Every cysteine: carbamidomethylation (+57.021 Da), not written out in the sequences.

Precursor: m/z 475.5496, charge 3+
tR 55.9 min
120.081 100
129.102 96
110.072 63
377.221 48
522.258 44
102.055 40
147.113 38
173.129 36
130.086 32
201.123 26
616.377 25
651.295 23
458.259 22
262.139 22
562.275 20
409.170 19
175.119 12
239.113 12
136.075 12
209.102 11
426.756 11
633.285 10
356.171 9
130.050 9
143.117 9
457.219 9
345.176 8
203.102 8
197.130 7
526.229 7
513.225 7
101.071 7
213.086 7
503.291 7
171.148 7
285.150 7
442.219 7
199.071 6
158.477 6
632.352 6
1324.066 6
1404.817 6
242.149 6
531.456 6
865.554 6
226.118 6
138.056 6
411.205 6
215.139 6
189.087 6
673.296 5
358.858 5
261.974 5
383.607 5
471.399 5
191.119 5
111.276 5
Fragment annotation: 102.055 [imm(E)], 110.072 [imm(H)], 120.081 [imm(F)], 129.102 [y1-18], 130.086 [y1-17], 147.113 [y1], 189.087 [int(TS)], 191.119 [a2], 209.102 [int(AH)], 239.113 [int(HT)], 262.139 [y2], 345.176 [y3-64], 356.171 [b3], 409.170 [y3], 457.219 [b4], 458.259 [y4-64], 522.258 [y4], 526.229 [y9-18^2+], 633.285 [y5-18], 651.295 [y5], 673.296 [b6]
Best match: FAHTSETELM(ox)DK
Reliability: 99%
PTMs: oxidation on M10; Theoretical neutral mass: 1423.6289 Da; Matched intensity: 61%; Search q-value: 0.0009; Protein: Protein disulfide-isomerase (TRIADDRAFT_63251, B3RSE4); Position in protein: 157-168; Order not fixed by the main ion series: F1-H3, S5-E6

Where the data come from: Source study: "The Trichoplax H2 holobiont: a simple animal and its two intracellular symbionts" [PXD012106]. Source species: Trichoplax sp. H2. Recorded for this sample: material: whole animals. Cleaved with trypsin. The measurements used Q Exactive as the mass spectrometer and HCD for fragmentation.